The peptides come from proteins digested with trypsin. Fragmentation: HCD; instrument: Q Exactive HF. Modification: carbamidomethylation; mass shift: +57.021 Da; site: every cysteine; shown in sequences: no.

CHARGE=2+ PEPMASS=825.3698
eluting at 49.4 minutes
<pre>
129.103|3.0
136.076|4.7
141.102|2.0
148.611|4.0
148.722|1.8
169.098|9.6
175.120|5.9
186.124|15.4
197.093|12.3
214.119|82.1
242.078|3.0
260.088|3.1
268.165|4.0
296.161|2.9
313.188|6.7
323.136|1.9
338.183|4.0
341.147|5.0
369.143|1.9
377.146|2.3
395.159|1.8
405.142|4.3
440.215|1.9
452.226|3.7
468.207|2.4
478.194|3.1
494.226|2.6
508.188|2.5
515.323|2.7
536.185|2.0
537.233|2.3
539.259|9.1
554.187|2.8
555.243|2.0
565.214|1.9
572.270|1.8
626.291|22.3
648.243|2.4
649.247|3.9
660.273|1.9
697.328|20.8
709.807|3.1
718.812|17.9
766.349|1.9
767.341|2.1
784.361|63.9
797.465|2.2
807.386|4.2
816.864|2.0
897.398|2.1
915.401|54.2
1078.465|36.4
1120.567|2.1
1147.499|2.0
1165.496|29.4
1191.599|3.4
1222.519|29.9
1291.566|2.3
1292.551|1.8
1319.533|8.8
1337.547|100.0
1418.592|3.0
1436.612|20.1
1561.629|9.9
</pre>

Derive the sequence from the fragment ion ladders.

The precursor ion (m/z 825.3698, charge 2+) has a neutral mass of 1648.725 Da.

Reading the y ions from the C-terminus, with water plus a proton (19.018) as the start:
y1 175.120: +156.102 = R
y2 338.183: +163.063 = Y
y3 452.226: +114.043 = N
y4 539.259: +87.033 = S
y5 626.291: +87.032 = S
y6 697.328: +71.037 = A
y7 784.361: +87.033 = S
y8 915.401: +131.040 = M
y9 1078.465: +163.064 = Y
y10 1165.496: +87.031 = S
y11 1222.519: +57.023 = G
y12 1337.547: +115.028 = perhaps D
y13 1436.612: +99.065 = V
Delta mass, final y ion to intact peptide (MH+): 213.12 = a gap (could be G + R, or N + V, in either order)

The b series goes from the N-terminus, and its starting value is a proton (1.007):
b2 214.119: +213.112 = a gap (could be G + R, or N + V, in either order)
b3 313.188: +99.069 = V
b ion 572.270: +259.082 = a gap (could be C(+57.02) + V, or M + Q, in either order)

Together the steps give <gap 213.112>V<gap 115.028>GSYMSASSNYR, with each open stretch written as its mass.

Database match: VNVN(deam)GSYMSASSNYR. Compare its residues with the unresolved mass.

213.112 = VN (calculated 213.111)
115.028 = N(deam) (calculated 115.027)
Its calculated mass is 1648.715 Da, and the precursor gives 1648.725.

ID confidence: 0.90
Interpreted peaks: y1 (175.12) | y2 (338.18) | y3 (452.23) | y4 (539.26) | y5 (626.29) | y6 (697.33) | y7 (784.36) | y8 (915.40) | y9 (1078.47) | y10 (1165.50) | y11 (1222.52) | y12 (1337.55) | y13 (1436.61) | y13(2+) (718.81) | b2 (214.12) | b3 (313.19) | b6 (572.27) | y7-H2O (766.35) | y7-NH3 (767.34) | y8-H2O (897.40) | y12-H2O (1319.53) | y12-H2O(2+) (660.27) | y13-H2O (1418.59) | y13-H2O(2+) (709.81) | b2-NH3 (197.09) | b3-NH3 (296.16) | b5-NH3 (468.21) | b6-NH3 (555.24) | a2 (186.12) | internal N(deam)GS-H2O (242.08) | internal N(deam)GS (260.09) | imm. Y (136.08)